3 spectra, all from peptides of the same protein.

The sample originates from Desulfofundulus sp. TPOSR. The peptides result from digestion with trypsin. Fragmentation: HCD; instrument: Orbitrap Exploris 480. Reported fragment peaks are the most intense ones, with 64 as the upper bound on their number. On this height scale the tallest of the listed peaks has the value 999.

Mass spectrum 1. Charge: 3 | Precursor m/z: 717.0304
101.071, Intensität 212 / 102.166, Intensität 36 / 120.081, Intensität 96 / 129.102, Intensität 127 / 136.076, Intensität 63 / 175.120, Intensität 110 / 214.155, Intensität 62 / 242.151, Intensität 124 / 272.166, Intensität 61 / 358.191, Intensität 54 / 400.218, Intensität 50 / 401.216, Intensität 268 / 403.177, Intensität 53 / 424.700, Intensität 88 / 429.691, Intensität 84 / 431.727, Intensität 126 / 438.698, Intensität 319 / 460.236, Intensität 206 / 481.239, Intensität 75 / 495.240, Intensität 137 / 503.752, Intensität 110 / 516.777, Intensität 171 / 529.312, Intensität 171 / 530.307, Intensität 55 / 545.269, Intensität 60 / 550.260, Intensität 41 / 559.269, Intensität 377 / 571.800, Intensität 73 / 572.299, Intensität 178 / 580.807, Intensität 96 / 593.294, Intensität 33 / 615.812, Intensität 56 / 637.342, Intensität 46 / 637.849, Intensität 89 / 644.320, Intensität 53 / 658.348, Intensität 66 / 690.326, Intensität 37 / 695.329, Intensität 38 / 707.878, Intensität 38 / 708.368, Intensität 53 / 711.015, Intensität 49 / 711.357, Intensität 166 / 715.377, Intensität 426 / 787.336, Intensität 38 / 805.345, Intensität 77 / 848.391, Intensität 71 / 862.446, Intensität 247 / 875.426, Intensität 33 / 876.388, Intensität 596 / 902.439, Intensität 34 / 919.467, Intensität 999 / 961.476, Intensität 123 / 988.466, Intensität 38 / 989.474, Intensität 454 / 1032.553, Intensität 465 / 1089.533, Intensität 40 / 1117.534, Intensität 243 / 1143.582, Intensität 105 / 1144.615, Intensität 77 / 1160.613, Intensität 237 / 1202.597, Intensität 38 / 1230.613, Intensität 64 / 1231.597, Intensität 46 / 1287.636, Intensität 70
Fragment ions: y1 at 175.120 | y3 at 401.216 | y4 at 529.312 | y5 at 658.348 | y6 at 715.377 | y6^2 at 358.191 | y7 at 862.446 | y7^2 at 431.727 | y8 at 919.467 | y8^2 at 460.236 | y9 at 1032.553 | y9^2 at 516.777 | y10 at 1160.613 | y10^2 at 580.807 | b7 at 805.345 | b7^2 at 403.177 | b8 at 876.388 | b8^2 at 438.698 | b9 at 989.474 | b9^2 at 495.240 | b10 at 1117.534 | b10^2 at 559.269 | b11 at 1230.613 | b11^2 at 615.812 | b12 at 1287.636 | b12^2 at 644.320 | y8-17 at 902.439 | y10-17 at 1143.582 | y10-18^2 at 571.800 | y10-17^2 at 572.299 | y13-17^2 at 707.878 | y16-17^2 at 875.426 | b7-18 at 787.336 | b8-18^2 at 429.691 | b10-18^2 at 550.260 | a8 at 848.391 | a9 at 961.476 | a10 at 1089.533 | precursor-17^3 at 711.357 | internal IQ-28 at 214.155 | internal IQ at 242.151 | internal SAIQ at 400.218 | Imm-Q at 101.071 | Imm-F at 120.081 | Imm-Y at 136.076
Candidates, best first: {"PERDGYSAIQLGFGEKPER": 0.99}

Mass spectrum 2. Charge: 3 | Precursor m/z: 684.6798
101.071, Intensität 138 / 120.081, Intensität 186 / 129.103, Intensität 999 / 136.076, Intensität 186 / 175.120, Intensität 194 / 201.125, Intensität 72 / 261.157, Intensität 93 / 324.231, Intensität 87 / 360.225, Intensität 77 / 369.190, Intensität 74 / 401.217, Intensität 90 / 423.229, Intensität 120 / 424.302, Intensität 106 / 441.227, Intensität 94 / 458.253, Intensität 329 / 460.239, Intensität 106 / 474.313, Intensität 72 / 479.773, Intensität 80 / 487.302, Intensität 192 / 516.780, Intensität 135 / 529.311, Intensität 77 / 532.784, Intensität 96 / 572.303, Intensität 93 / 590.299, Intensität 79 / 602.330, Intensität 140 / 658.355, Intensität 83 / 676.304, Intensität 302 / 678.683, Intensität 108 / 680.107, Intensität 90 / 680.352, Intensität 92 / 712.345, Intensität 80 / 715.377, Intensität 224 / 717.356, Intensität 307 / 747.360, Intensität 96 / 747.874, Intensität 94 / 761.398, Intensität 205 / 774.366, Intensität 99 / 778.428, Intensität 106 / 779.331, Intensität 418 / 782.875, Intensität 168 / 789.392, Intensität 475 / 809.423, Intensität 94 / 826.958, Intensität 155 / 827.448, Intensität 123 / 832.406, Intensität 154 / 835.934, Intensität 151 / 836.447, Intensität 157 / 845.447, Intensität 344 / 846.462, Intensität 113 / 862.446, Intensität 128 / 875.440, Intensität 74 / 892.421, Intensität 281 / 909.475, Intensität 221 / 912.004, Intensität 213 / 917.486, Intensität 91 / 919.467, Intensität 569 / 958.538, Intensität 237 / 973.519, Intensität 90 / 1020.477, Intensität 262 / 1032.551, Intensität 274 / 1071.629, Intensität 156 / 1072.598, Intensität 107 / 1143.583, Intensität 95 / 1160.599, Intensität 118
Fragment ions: y1 at 175.120 | y3 at 401.217 | y4 at 529.311 | y5 at 658.355 | y6 at 715.377 | y7 at 862.446 | y8 at 919.467 | y8^2 at 460.239 | y9 at 1032.551 | y9^2 at 516.780 | b7 at 779.331 | b8 at 892.421 | b9 at 1020.477 | y10-17 at 1143.583 | Imm-Q at 101.071 | Imm-F at 120.081 | Imm-Y at 136.076
Candidates, best first: {"ERDGYSAIQLGFGEKPER": 0.99}

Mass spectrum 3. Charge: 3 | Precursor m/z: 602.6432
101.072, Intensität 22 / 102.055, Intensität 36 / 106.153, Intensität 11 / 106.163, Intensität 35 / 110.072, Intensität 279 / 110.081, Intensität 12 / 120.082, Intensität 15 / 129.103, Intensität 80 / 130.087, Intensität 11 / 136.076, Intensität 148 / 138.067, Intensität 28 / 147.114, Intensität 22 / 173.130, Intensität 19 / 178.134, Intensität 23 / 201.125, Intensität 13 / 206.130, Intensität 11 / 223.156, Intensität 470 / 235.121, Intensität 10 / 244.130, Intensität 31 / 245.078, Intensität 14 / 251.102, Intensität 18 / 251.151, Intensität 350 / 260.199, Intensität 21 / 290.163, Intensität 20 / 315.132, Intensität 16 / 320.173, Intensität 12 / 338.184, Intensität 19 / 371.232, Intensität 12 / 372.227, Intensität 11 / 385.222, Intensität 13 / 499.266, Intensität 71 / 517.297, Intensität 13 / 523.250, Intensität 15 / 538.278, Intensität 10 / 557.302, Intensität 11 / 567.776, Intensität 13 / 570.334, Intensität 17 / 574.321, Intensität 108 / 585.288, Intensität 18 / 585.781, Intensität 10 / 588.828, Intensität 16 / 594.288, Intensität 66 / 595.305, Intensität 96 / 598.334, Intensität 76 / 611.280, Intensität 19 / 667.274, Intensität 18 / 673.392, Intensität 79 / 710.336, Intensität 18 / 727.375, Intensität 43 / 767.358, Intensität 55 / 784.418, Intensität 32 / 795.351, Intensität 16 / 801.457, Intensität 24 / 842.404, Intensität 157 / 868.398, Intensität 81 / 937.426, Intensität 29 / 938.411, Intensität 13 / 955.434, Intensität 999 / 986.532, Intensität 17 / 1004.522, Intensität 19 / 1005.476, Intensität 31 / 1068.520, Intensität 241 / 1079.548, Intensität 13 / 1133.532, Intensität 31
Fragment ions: y1 at 147.114 | y2 at 260.199 | y4 at 517.297 | y5 at 574.321 | y6 at 673.392 | y7 at 801.457 | y9 at 1079.548 | b3 at 385.222 | b4 at 499.266 | b5 at 598.334 | b6 at 727.375 | b7 at 842.404 | b8 at 1005.476 | b9 at 1133.532 | y1-18 at 129.103 | y1-17 at 130.087 | y3-18 at 371.232 | y5-17 at 557.302 | y7-17 at 784.418 | y13-17^2 at 767.358 | b2-17^2 at 120.082 | internal GQE at 315.132 | Imm-Q at 101.072 | Imm-E at 102.055 | Imm-Y at 136.076
Candidates, best first: {"RVENVEDYQVGQEIK": 0.99}

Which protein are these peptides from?
Large ribosomal subunit protein uL3 (rplC, A0A1M6G7L0, Desulfofundulus thermosubterraneus).

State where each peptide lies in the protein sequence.
PERDGYSAIQLGFGEKPER (41-59), ERDGYSAIQLGFGEKPER (42-59), RVENVEDYQVGQEIK (84-98).

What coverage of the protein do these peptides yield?
Coverage 16% (34/209 residues).